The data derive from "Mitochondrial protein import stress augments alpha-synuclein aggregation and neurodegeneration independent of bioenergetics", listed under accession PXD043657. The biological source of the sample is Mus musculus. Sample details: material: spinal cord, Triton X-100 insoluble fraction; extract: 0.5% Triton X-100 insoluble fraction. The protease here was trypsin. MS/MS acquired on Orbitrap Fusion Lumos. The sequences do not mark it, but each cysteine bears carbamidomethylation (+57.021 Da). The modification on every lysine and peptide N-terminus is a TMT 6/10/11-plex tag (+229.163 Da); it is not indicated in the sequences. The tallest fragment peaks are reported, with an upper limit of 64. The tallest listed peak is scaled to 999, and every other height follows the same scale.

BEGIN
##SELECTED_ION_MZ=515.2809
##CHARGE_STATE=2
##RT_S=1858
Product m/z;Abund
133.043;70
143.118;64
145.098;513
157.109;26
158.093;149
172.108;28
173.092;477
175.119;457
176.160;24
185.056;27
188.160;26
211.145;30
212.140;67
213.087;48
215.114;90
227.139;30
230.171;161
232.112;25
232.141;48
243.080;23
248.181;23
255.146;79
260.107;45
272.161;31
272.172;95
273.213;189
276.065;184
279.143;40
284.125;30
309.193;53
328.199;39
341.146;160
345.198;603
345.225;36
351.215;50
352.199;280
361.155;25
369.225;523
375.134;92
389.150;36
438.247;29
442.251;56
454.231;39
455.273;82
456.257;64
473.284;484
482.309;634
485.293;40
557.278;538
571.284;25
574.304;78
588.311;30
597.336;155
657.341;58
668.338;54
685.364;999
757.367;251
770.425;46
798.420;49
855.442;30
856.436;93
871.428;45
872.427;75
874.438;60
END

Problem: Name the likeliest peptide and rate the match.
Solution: DPDQLGR
Certainty: 0.99

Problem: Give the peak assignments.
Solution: 157.109 y1-H2O, 158.093 y1-NH3, 175.119 y1, 213.087 internal PD, 215.114 y2-NH3, 230.171 intact tag, 232.141 y2, 328.199 y3-NH3, 341.146 internal PDQ, 345.198 b1, 345.225 y3, 442.251 b2, 454.231 internal PDQL, 455.273 y4-H2O, 456.257 y4-NH3, 473.284 y4, 557.278 b3, 571.284 y5-NH3, 588.311 y5, 668.338 y6-NH3, 685.364 y6, 770.425 a5, 798.420 b5, 855.442 b6

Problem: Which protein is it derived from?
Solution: Dual specificity protein phosphatase 15 (Dusp15, Q8R4V2), residues 22 to 28.